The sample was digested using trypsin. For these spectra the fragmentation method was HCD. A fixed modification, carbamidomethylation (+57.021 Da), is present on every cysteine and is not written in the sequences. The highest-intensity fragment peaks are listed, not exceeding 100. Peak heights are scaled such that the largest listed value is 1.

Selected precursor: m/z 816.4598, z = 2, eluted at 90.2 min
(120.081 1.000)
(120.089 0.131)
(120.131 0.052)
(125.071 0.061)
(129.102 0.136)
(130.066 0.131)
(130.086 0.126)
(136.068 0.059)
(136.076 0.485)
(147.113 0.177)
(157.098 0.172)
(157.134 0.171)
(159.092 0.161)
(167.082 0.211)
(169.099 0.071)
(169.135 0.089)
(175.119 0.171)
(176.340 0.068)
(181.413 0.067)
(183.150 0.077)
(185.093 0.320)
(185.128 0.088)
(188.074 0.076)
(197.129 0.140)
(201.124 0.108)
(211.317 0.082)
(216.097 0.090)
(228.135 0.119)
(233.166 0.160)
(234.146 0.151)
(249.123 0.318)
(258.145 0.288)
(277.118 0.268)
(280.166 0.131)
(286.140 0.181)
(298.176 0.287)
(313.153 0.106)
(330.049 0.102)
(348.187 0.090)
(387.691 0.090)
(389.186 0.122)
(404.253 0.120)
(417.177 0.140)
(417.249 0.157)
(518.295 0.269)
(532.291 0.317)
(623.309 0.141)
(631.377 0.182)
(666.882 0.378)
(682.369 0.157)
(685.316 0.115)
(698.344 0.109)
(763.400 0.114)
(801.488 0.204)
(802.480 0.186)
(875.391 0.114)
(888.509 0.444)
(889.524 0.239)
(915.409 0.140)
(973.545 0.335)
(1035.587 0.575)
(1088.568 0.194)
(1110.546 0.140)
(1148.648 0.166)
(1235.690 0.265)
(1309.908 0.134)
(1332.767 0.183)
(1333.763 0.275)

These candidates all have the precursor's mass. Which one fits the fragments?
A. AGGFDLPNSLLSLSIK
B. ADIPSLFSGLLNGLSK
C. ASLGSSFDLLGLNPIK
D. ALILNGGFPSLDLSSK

Option B, ADIPSLFSGLLNGLSK.

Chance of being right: 99%
Peak identities: 147.113 y1 | 234.146 y2 | 404.253 y4 | 518.295 y5 | 631.377 y6 | 801.488 y8 | 888.509 y9 | 1035.587 y10 | 1148.648 y11 | 1235.690 y12 | 1332.767 y13 | 666.882 y13²⁺ | 129.102 y1-H2O | 130.086 y1-NH3 | 258.145 internal SGL | 280.166 internal IPS-H2O | 298.176 internal IPS | 120.081 immonium F | 1333.763 y13+i